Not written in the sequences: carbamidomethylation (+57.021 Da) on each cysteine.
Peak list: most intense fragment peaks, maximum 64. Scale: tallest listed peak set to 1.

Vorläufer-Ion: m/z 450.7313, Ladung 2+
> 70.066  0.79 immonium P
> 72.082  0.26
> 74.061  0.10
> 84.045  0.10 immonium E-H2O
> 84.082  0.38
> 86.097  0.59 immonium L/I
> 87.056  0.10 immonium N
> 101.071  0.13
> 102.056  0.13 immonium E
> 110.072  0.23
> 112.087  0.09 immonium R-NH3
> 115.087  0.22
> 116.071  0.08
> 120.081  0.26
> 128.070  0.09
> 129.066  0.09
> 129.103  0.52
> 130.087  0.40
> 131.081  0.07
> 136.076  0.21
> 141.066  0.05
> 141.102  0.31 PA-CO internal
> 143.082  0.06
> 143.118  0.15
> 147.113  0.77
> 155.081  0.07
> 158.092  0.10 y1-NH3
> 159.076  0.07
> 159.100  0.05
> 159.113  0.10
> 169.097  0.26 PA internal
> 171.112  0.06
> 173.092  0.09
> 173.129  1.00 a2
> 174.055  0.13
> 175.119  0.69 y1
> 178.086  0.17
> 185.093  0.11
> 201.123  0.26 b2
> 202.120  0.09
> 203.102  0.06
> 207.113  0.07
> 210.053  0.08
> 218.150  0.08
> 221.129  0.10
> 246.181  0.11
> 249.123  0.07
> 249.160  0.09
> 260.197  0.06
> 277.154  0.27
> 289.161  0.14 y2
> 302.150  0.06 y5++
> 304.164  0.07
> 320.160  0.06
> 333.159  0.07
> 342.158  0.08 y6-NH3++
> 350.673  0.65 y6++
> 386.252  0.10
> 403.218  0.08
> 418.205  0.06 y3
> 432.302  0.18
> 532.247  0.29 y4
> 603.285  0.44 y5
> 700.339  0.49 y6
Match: SIPANENR
Confidence: high, 99%
Modified residues: none | Molecular formula: C36H61N13O14 | Matched intensity: 50% | Backbone bonds with an ion: 6 of 7

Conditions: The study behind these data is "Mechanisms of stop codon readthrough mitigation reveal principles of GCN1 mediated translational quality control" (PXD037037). Organisms in this study: Caenorhabditis elegans and Homo sapiens. Proteolytic enzyme: trypsin. The instrument was Q Exactive HF, and the fragmentation method was HCD.